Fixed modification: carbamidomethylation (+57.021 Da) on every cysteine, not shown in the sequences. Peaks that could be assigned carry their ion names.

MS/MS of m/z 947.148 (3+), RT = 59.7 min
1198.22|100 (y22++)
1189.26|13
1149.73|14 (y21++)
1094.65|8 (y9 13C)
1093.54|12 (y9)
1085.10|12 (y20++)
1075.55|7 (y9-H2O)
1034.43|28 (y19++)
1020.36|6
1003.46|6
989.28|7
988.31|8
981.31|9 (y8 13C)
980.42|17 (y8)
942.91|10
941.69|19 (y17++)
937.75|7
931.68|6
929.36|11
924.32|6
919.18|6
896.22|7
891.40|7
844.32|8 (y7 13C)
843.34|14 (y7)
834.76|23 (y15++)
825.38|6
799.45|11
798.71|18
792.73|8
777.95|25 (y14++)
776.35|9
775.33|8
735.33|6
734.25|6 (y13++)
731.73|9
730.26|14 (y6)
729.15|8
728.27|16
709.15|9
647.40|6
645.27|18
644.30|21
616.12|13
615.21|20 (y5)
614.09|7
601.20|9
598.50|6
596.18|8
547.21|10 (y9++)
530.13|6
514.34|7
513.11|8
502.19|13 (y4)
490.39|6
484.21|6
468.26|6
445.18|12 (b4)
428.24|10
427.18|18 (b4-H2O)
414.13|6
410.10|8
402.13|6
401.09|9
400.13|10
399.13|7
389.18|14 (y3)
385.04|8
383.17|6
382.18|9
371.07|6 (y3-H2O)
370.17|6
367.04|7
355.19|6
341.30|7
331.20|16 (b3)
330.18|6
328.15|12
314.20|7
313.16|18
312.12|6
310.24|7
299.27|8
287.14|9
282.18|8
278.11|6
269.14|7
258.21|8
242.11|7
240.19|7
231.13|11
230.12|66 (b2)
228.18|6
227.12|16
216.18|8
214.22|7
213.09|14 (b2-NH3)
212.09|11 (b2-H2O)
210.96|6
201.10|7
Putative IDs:
* TQTNPETGQ(deam)TIISGMGELHLDIIVDR (0.85)
Elemental formula: C120H199N33O44S; Intensity explained: 46%; Cleavages seen: 17 of 25; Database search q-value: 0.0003; Protein: Elongation factor G (fusA, P80868); Observed mass: 2838.422 Da

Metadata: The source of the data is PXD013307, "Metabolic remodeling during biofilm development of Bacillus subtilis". Material from Bacillus subtilis subsp. subtilis NCIB 3610 = ATCC 6051 = DSM 10 was analysed. Experimental condition: strain: NCIB 3610; material: pellicle biofilm cells; time: 32 h. Protease: trypsin. Fragmentation = HCD. Fragment tolerance: 0.5 m/z.